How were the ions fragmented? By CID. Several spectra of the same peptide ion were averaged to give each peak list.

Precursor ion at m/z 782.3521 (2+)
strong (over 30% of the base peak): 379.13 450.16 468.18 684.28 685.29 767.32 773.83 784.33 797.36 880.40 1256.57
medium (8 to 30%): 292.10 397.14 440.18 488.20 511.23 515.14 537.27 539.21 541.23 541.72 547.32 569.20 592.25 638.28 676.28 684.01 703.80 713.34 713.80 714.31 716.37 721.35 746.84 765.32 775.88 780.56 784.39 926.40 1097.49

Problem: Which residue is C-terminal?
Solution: R (arginine).

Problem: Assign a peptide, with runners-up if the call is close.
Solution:
#1 HGDSAAVELPC(+57.02)HDR (prob. 0.99)

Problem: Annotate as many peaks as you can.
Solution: b3-H2O = 292.10 | b4-H2O = 379.13 | b4 = 397.14 | a5 = 440.18 | b5-H2O = 450.16 | b5 = 468.18 | b6 = 539.21 | y4-H2O = 569.20 | b7 = 638.28 | y12-H2O++ = 676.28 | y5 = 684.28 | y12++ = 685.29 | y13++ = 713.80 | y13++ iso1 = 714.31 | b8 = 767.32 | prec-NH3++ = 773.83 | y6 = 797.36 | b9 = 880.40 | y7 = 926.40

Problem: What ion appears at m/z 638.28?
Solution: mz=638.28; ion=b7; description=the first 7 residues (HGDSAAV), charge 1+

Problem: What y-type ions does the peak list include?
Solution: y5, y6, y7, y12 and y13.